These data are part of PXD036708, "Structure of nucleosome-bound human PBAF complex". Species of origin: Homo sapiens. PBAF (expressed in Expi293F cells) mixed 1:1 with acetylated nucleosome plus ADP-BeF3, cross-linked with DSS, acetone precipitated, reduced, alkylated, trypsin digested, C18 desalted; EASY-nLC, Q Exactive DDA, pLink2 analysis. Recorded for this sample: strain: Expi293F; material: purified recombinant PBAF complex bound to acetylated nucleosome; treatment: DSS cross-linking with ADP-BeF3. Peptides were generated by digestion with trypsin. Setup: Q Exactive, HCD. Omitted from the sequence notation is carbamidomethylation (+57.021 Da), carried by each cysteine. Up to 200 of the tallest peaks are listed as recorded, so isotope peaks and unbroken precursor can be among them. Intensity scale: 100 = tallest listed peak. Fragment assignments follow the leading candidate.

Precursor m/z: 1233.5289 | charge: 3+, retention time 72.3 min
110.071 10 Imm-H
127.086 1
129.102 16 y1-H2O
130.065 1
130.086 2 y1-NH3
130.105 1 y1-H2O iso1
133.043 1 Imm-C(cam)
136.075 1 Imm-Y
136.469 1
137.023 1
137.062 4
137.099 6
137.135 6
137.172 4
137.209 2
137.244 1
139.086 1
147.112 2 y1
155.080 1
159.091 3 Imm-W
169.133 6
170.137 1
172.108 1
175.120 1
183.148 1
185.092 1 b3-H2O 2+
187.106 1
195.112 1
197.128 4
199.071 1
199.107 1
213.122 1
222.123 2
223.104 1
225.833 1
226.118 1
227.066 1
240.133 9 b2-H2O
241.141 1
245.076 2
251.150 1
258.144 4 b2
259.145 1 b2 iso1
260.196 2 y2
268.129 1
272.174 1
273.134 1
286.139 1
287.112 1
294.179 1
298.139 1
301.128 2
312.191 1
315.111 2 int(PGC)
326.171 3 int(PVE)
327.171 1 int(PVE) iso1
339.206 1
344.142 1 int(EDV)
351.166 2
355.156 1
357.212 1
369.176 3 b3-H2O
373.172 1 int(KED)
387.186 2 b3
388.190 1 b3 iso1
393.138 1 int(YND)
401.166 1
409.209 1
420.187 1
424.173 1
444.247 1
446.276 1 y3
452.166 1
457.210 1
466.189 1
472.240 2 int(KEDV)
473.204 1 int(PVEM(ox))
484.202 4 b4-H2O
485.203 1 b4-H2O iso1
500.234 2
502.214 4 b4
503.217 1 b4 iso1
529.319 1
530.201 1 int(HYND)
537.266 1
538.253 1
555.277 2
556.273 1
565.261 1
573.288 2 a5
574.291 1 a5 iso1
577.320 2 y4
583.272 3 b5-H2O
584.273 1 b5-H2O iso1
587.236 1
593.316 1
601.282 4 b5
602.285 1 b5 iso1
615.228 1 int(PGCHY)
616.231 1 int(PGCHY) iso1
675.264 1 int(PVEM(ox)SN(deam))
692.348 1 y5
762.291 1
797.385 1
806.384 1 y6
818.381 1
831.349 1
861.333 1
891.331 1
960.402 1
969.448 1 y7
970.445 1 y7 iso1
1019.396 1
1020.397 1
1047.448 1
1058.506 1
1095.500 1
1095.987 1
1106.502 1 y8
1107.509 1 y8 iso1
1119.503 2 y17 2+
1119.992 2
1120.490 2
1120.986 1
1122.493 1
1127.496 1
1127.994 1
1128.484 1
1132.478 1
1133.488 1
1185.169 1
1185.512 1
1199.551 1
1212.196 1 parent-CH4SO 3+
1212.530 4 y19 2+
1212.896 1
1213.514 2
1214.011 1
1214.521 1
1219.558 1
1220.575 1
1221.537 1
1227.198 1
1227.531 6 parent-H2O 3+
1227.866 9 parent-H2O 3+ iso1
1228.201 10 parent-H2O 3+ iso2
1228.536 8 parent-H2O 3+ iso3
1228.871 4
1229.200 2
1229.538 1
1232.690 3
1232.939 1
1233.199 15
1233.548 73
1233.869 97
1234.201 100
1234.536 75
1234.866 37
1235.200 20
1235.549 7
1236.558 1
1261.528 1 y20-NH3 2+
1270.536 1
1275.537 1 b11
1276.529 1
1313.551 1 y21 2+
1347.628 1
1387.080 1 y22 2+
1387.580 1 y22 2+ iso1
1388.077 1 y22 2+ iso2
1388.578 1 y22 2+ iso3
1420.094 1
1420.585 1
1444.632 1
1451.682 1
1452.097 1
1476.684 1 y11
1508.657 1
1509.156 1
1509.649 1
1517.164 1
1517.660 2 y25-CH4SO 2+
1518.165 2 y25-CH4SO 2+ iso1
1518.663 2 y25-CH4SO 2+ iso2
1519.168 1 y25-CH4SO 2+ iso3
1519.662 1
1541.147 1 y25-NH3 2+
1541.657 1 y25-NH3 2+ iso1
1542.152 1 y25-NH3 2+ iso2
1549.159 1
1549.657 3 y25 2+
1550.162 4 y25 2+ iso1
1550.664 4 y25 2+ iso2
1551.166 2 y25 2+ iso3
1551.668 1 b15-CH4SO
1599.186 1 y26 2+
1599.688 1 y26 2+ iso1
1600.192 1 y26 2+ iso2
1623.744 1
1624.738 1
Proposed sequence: EKEDVPVEM(ox)SN(deam)GEPGCHYFEQLHYNDMWLK, 0.85
Modified residues: oxidation on M9 and deamidation on N11
Theoretical neutral mass: 3697.5800 Da
Error: -4.1 ppm
Bonds covered: 17 of 29
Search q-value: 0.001
Stretches of unproven order: E1-K2, P6-E8, S10-N11, G12-E13, P14-F19, E20-L22